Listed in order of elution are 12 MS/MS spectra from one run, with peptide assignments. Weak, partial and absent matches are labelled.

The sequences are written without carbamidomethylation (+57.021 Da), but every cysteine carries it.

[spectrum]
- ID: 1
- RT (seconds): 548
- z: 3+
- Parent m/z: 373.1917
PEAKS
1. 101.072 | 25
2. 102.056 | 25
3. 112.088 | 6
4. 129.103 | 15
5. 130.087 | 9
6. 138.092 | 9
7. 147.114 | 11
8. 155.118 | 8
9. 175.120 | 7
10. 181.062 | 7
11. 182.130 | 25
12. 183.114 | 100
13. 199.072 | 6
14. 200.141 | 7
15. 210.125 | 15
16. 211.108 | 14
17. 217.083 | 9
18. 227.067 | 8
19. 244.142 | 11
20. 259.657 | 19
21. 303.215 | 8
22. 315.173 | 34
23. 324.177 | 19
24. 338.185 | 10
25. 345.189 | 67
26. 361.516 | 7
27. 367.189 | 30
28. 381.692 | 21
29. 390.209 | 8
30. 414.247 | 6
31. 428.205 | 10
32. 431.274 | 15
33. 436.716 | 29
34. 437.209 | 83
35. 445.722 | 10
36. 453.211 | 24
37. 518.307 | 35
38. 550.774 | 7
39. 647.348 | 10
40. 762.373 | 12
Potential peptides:
1. QVQDESQRK (0.99)
Species: Homo sapiens
Order taken from the database: Q1-V2
Annotated peaks: 437.209 (y7-NH3++), 518.307 (y4), 315.173 (y5-H2O++), 367.189 (p-H2O+++), 436.716 (y7-H2O++), 101.072 (a1), 102.056 (imm(E)), 453.211 (b4-H2O), 381.692 (y6++), 324.177 (y5++), 259.657 (y4++), 129.103 (y1-H2O), 431.274 (y3), 210.125 (b2-H2O), 211.108 (b2-NH3), 762.373 (y6), 147.114 (y1), 338.185 (b3-H2O), 647.348 (y5), 445.722 (y7++), 130.087 (y1-NH3), 217.083 (int ES), 303.215 (y2), 200.141 (a2), 112.088 (imm(R-NH3)), 199.072 (int ES-H2O), 414.247 (y3-NH3)

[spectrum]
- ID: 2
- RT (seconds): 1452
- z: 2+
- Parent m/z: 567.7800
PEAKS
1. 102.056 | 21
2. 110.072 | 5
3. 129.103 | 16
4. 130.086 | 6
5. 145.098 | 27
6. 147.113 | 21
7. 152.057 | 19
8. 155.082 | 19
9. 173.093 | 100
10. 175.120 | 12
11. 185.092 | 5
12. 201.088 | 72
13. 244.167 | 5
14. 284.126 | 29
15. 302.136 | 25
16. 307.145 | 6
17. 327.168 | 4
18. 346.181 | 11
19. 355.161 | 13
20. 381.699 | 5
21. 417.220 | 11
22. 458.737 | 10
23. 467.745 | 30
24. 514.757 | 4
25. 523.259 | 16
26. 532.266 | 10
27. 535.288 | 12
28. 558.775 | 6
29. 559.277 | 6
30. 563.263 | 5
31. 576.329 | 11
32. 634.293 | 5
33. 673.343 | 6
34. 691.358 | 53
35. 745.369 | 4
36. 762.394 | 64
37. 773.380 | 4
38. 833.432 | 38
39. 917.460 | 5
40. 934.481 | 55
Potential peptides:
1. AETAAN(+0.98)RICK (0.99)
Order taken from the database: R7-I8
Annotated peaks: 173.093 (a2), 201.088 (b2), 762.394 (y6), 934.481 (y8), 691.358 (y5), 833.432 (y7), 467.745 (y8++), 284.126 (b3-H2O), 302.136 (b3), 147.113 (y1), 102.056 (imm(E)), 129.103 (y1-H2O), 523.259 (y9-H2O++), 355.161 (b4-H2O), 346.181 (y5++), 576.329 (y4), 417.220 (y7++), 458.737 (y8-H2O++), 532.266 (y9++), 307.145 (y2), 130.086 (y1-NH3), 559.277 (p-H2O++ iso1), 558.775 (p-H2O++), 917.460 (y8-NH3), 381.699 (y6++), 745.369 (y6-NH3)

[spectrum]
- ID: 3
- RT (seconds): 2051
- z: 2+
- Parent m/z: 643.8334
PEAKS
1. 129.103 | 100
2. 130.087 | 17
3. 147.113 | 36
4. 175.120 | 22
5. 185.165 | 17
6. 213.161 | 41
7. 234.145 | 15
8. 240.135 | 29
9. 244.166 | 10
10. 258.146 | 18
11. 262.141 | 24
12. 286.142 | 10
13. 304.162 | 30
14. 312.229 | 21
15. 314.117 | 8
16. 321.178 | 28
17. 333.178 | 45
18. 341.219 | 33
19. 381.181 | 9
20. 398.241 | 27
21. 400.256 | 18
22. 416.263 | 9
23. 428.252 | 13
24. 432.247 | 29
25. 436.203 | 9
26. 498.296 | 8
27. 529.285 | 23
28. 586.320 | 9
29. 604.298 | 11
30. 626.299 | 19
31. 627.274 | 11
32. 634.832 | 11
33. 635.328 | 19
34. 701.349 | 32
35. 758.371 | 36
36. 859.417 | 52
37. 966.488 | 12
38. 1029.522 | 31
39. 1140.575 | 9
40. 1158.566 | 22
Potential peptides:
1. KEGITGPPADSSK (0.99)
Species: Homo sapiens
Order taken from the database: G3-I4, P8-A9
Annotated peaks: 129.103 (y1-H2O), 859.417 (y9), 758.371 (y8), 147.113 (y1), 701.349 (y7), 1029.522 (y11), 240.135 (b2-H2O), 321.178 (y3), 1158.566 (y12), 635.328 (p-NH3++), 258.146 (b2), 400.256 (a4), 130.087 (y1-NH3), 234.145 (y2), 428.252 (b4), 966.488 (b10), 634.832 (p-H2O++), 604.298 (y6), 381.181 (int PPAD), 586.320 (b6), 436.203 (y4)

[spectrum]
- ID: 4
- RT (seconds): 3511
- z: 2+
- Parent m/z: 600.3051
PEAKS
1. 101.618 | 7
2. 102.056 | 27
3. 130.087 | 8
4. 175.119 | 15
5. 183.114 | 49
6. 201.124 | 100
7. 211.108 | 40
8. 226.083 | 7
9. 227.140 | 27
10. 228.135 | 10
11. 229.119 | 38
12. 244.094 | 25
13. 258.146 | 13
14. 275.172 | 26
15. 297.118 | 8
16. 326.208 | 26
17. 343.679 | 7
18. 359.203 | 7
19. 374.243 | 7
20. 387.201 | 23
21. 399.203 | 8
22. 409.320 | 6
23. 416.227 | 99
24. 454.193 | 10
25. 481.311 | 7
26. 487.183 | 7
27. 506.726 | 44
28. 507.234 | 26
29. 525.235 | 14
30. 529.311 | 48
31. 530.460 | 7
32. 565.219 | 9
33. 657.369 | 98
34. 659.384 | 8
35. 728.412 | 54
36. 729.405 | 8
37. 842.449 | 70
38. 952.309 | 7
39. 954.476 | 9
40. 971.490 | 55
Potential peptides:
1. Q(+0.98)VENAGAIGPSR (0.99)
Species: Homo sapiens
Order taken from the database: Q1-V2, G6-A7, P10-S11
Annotated peaks: 201.124 (a2), 416.227 (y4), 657.369 (y7), 842.449 (y9), 971.490 (y10), 728.412 (y8), 529.311 (y5), 211.108 (b2-H2O), 229.119 (b2), 102.056 (a1), 244.094 (int EN), 175.119 (y1), 525.235 (b5-H2O), 454.193 (b4-H2O), 399.203 (y4-NH3), 226.083 (int EN-H2O), 359.203 (y3)

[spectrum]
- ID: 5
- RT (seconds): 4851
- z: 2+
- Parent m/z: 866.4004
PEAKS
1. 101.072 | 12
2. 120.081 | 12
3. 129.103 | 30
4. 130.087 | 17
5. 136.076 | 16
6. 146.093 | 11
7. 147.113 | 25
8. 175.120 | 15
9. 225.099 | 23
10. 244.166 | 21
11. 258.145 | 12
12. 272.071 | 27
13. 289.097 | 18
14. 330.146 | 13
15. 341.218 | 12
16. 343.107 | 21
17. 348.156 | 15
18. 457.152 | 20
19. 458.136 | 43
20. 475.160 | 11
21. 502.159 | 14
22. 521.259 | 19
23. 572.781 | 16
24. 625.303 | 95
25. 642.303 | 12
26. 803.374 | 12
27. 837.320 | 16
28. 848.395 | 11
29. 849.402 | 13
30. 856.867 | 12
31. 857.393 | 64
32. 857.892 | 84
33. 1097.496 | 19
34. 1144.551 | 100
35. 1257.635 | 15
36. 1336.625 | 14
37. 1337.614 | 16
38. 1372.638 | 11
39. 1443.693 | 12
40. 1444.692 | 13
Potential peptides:
1. QCADLPEEDEELRK (0.90)
Species: Homo sapiens
Order taken from the database: Q1-C2, A3-D4, P6-R13
Annotated peaks: 1144.551 (y9), 857.892 (p-NH3++), 857.393 (p-H2O++), 458.136 (b4-NH3), 129.103 (y1-H2O), 272.071 (b2-NH3), 147.113 (y1), 343.107 (b3-NH3), 457.152 (b4-H2O), 289.097 (b2), 130.087 (y1-NH3), 572.781 (y9++), 1257.635 (y10), 1444.692 (y12 iso1), 1443.693 (y12), 101.072 (a1), 475.160 (b4)

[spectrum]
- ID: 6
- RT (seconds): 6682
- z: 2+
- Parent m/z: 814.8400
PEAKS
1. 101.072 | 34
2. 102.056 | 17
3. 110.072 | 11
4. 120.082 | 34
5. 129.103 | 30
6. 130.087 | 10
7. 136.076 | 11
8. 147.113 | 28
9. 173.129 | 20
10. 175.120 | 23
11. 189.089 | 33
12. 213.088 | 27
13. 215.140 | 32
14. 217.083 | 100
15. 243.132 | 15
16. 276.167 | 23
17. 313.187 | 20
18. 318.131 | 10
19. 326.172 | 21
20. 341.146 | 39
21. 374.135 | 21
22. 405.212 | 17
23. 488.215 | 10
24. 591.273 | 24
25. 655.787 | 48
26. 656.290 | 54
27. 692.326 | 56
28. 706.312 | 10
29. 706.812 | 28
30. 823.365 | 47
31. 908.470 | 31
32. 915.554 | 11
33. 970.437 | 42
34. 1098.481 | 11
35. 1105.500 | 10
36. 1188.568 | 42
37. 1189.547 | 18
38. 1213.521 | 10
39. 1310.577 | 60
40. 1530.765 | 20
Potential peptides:
1. SETPDQFMTADETR as its M+1 isotope (0.90)
Species: Homo sapiens
Order taken from the database: S1-E2, A10-D11
Annotated peaks: 217.083 (b2), 1310.577 (y11), 692.326 (y6), 656.290 (y11++ iso1), 655.787 (y11++), 823.365 (y7), 970.437 (y8), 341.146 (int PDQ), 101.072 (imm(Q)), 120.082 (imm(F)), 189.089 (a2), 706.812 (y12++ iso1), 213.088 (int PD), 591.273 (y5), 276.167 (y2), 175.120 (y1), 102.056 (imm(E)), 405.212 (y3), 1098.481 (y9), 1213.521 (y10), 706.312 (y12++), 488.215 (int PDQF), 318.131 (b3)

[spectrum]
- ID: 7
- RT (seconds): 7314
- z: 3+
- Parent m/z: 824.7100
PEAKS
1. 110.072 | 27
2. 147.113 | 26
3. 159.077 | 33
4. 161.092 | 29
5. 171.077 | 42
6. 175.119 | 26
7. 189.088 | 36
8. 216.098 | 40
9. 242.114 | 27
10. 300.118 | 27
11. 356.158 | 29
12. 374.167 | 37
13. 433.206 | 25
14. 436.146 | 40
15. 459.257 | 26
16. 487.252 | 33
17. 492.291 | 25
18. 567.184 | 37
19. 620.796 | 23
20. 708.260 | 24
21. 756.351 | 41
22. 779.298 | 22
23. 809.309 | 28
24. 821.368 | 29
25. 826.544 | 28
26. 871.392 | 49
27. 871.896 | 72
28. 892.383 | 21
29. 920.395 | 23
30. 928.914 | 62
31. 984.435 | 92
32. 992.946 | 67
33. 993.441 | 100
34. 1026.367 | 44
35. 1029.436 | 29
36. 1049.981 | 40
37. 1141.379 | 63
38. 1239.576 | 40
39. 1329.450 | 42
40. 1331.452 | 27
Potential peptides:
1. ASTNIQDTEGNTPLHLACDEER as its M+1 isotope (0.90)
Species: Homo sapiens
Order taken from the database: A1-S2, T3-N4, T8-E9, G10-T12, P13-L14, C18-D19
Annotated peaks: 993.441 (y17++ iso1), 984.435 (y17-NH3++), 871.896 (y15++ iso1), 992.946 (y17++), 928.914 (y16++), 871.392 (y15++), 171.077 (int ST-H2O), 756.351 (y13++), 216.098 (int TN), 1239.576 (y10), 374.167 (b4), 189.088 (int ST), 487.252 (b5), 159.077 (b2), 356.158 (b4-H2O), 1029.436 (y8), 161.092 (int ST-CO), 242.114 (b3-H2O), 110.072 (imm(H)), 175.119 (y1), 459.257 (a5), 433.206 (y3), 708.260 (y5), 920.395 (y16-NH3++), 779.298 (y6), 892.383 (y7)

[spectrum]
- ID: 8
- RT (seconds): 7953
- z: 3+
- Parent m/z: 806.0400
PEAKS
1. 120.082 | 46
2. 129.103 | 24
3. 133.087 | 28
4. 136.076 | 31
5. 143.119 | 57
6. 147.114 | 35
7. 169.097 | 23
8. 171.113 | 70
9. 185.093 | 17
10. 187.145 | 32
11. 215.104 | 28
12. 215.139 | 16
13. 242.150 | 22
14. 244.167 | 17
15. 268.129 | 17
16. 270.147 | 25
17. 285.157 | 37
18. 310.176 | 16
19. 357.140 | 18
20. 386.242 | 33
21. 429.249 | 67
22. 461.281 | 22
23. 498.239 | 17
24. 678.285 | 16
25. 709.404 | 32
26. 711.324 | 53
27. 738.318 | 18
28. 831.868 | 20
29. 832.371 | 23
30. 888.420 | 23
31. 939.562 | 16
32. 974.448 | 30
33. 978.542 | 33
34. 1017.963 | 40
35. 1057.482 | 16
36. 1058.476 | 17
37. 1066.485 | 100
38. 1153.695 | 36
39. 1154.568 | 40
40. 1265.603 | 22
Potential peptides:
1. VANPSGN(+0.98)LTETYVQDRGDGMYK (0.75)
2. VANPSGNLTETYVQ(+0.98)DRGDGMYK (0.10)
The site of the modification is ambiguous.
Species: Homo sapiens
Annotated peaks for the leading candidate: 1066.485 (y19++), 171.113 (b2), 143.119 (a2), 711.324 (y19+++), 1017.963 (y18++), 285.157 (b3), 147.114 (y1), 187.145 (int LT-CO), 136.076 (imm(Y)), 974.448 (y17++), 129.103 (y1-H2O), 832.371 (y14++ iso1), 888.420 (y15++), 831.868 (y14++), 357.140 (int PSGN(+0.98)), 498.239 (y4), 185.093 (int PS), 268.129 (b3-NH3), 310.176 (y2), 215.139 (int LT), 1057.482 (y19-H2O++)

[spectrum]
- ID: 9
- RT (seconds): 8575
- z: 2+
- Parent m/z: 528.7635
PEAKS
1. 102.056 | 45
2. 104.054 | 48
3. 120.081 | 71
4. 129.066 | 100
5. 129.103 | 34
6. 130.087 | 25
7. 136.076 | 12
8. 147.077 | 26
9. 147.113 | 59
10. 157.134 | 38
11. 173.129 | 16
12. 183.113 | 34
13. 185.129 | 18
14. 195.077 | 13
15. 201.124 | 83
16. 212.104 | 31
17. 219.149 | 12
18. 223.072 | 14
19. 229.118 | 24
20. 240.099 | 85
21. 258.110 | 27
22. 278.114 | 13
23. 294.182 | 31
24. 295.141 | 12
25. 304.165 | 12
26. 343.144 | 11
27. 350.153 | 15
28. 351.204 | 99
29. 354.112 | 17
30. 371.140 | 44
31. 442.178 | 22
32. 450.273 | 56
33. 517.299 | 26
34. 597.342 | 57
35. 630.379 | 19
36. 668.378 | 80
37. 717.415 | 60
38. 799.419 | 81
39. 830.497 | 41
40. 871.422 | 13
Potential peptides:
1. EQMAFVGFK (0.99)
Species: Homo sapiens
Order taken from the database: E1-Q2
Annotated peaks: 351.204 (y3), 240.099 (b2-H2O), 799.419 (y7), 668.378 (y6), 120.081 (imm(F)), 147.113 (y1), 597.342 (y5), 450.273 (y4), 104.054 (imm(M)), 102.056 (a1), 371.140 (b3-H2O), 129.103 (y1-H2O), 294.182 (y2), 258.110 (b2), 130.087 (y1-NH3), 442.178 (b4-H2O), 350.153 (int MAF), 304.165 (int FVG)

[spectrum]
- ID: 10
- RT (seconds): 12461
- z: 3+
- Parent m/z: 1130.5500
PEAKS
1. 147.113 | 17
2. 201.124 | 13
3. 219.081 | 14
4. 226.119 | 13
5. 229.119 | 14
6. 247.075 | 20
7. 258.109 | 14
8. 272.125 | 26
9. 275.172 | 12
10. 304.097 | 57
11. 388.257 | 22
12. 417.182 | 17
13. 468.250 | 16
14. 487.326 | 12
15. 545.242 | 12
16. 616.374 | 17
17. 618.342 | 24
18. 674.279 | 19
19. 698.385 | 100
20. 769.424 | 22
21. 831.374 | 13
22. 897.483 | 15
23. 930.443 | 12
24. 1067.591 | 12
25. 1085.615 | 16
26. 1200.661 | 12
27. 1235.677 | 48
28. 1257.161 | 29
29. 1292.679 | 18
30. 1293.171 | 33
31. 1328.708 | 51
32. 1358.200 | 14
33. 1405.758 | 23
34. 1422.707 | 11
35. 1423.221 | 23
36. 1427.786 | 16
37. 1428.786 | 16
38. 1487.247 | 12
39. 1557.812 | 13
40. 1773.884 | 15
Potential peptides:
1. DMGLQEMAGQLQAATHQGSGAAPAGIQAPPQSAAK as its M+1 isotope (0.90)
Species: Homo sapiens
Order taken from the database: D1-M2, G9-A22, P23-A24, G25-I26, P29-A34
Annotated peaks: 698.385 (y7), 304.097 (b3), 1235.677 (y13), 1293.171 (y28++ iso1), 1257.161 (y27++), 618.342 (y13++), 769.424 (y8), 247.075 (b2), 674.279 (b6), 1292.679 (y28++), 417.182 (b4), 147.113 (y1), 897.483 (y9), 1358.200 (y29++), 219.081 (a2), 258.109 (int QE), 201.124 (y2-NH3), 226.119 (int PQ), 545.242 (b5), 1067.591 (y11), 1422.707 (y30++)

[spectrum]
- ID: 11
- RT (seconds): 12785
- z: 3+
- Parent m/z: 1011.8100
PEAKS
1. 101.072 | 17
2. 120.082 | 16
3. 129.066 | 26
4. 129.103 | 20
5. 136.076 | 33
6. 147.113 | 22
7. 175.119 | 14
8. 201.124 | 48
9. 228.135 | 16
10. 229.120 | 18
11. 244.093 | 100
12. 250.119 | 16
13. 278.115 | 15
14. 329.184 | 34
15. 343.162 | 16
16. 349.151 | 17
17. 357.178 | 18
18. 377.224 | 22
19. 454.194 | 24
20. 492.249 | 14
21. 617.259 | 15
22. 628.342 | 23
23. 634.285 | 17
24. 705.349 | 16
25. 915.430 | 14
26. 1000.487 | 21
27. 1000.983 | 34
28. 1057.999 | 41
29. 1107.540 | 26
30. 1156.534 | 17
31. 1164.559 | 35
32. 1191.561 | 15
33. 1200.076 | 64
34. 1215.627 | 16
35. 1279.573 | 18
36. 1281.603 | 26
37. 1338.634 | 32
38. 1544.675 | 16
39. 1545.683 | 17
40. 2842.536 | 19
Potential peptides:
1. GADINYANVDGLTALHQACIDDNVDMVK as its M+1 isotope (0.90)
Species: Homo sapiens
Order taken from the database: G1-A2, G11-L12, T13-L15, H16-Q17, A18-V24, M26-V27
Annotated peaks: 244.093 (b3), 1200.076 (y22++), 201.124 (int DI-CO), 1057.999 (y19++), 1164.559 (y21++), 329.184 (a4), 1000.983 (y18++ iso1), 136.076 (imm(Y)), 1338.634 (y24++), 129.066 (b2), 1107.540 (y20++), 1281.603 (y23++), 454.194 (b5-NH3), 147.113 (y1), 377.224 (y3), 1000.487 (y18++), 129.103 (y1-H2O), 229.120 (int DI), 1279.573 (y11), 357.178 (b4), 634.285 (b6), 1545.683 (y13 iso1), 349.151 (int NYA), 101.072 (a2), 228.135 (int IN), 1544.675 (y13), 250.119 (int NY-CO), 343.162 (int DIN), 617.259 (b6-NH3), 1191.561 (y22-NH3++), 278.115 (int NY), 492.249 (y4), 915.430 (y16++)

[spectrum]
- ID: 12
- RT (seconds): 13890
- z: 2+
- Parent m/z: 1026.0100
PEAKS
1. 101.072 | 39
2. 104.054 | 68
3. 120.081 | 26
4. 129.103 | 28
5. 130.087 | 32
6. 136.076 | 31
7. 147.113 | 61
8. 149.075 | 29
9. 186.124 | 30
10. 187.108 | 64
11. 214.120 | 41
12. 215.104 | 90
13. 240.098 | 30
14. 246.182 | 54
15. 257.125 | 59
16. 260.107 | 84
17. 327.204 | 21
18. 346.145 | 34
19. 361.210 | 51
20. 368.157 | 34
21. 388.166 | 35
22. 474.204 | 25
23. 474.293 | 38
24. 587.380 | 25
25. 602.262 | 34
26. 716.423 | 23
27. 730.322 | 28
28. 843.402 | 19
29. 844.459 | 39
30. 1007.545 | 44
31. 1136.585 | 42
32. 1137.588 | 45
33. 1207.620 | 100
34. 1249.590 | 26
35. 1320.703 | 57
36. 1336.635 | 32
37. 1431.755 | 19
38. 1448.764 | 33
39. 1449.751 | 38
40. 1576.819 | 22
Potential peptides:
1. DVMQQQLAEYQELLDVK as its M+1 isotope (0.90)
Species: Homo sapiens
Order taken from the database: D1-V2, Y10-Q11
Annotated peaks: 1207.620 (y10), 215.104 (b2), 260.107 (int MQ), 104.054 (imm(M)), 187.108 (a2), 147.113 (y1), 257.125 (int QQ), 1320.703 (y11), 246.182 (y2), 361.210 (y3), 1137.588 (y9 iso1), 1007.545 (y8), 1136.585 (y9), 101.072 (imm(Q)), 474.293 (y4), 388.166 (int MQQ), 602.262 (b5), 346.145 (b3), 1448.764 (y12), 130.087 (y1-NH3), 136.076 (imm(Y)), 129.103 (y1-H2O), 730.322 (b6), 587.380 (y5), 474.204 (b4), 716.423 (y6), 1576.819 (y13), 843.402 (b7), 1431.755 (y12-NH3)

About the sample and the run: The sample is from Homo sapiens. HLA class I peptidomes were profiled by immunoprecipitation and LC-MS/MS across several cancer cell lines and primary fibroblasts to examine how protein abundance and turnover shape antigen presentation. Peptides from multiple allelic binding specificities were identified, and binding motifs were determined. Recorded for this sample: material: cells; extract: HLA class I bound peptides (immunoprecipitation); fraction: SCX fraction 1. Fragmentation | HCD.